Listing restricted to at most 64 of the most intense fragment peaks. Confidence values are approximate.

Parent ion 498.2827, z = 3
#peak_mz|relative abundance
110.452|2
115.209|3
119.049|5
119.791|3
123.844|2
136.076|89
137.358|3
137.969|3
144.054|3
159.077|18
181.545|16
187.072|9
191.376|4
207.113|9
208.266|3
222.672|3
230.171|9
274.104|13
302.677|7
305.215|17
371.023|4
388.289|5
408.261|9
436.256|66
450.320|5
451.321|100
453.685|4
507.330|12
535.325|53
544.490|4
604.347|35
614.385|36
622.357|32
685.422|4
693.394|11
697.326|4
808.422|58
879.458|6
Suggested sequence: [+304.2071]-MVSADAYK[+304.2071]
P(correct): 0.99
Modifications: a TMTpro tag on the N-terminus and a TMTpro tag on K8
Formula: C54[13C]14H111N11[15N]4O19S
Theoretical neutral mass: 1491.8252 Da
Backbone bonds with an ion: 7 of 7
Source protein: 2',3'-cyclic-nucleotide 3'-phosphodiesterase (Cnp, P16330)
Measured neutral mass: 1491.826 Da
Order not shown by the fragments: none
Fragment annotation:
  451.321 y1
  614.385 y2
  685.422 y3
  436.256 b1
  535.325 b2
  622.357 b3
  693.394 b4
  808.422 b5
  879.458 b6
  604.347 b3-H2O
  408.261 a1
  507.330 a2
  159.077 int SA
  187.072 int AD
  274.104 int SAD
  136.076 immonium Y
  305.215 tag ion

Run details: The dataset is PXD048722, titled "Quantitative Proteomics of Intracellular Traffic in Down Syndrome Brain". The sample was obtained from Mus musculus. Proteolytic enzyme: trypsin. Instrument: Orbitrap Fusion.